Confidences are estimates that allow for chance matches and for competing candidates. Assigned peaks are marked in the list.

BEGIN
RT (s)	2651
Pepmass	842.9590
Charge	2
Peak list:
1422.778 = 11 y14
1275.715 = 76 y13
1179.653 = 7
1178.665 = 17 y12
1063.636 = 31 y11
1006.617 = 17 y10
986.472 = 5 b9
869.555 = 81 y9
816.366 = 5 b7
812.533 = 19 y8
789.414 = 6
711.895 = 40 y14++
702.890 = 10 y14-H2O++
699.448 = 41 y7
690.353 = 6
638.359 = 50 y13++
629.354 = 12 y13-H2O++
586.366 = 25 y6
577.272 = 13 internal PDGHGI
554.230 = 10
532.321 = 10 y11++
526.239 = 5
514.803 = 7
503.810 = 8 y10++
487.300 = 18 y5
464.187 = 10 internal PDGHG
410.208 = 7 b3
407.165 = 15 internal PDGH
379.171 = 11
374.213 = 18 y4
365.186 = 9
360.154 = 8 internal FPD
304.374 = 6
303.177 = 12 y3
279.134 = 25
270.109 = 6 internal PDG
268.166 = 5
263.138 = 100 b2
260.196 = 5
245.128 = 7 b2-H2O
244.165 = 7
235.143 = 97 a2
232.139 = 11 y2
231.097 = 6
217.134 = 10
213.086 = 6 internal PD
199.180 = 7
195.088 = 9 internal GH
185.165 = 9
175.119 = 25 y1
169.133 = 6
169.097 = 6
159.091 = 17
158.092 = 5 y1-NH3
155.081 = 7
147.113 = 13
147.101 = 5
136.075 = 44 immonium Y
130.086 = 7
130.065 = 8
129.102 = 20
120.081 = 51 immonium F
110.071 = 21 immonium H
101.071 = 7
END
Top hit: YVFPDGHGIIVLAAGR, high
Monoisotopic mass: 1683.9097 Da; Precursor error: -3.7 ppm; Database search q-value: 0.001; Observed mass: 1683.903 Da; Order not shown by the fragments: Y1-V2

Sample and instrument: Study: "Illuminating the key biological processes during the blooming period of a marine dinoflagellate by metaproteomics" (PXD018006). The material is from Prorocentrum donghaiense. Proteins were proteolysed with trypsin. Fragmentation was carried out by HCD, with Q Exactive HF as the instrument.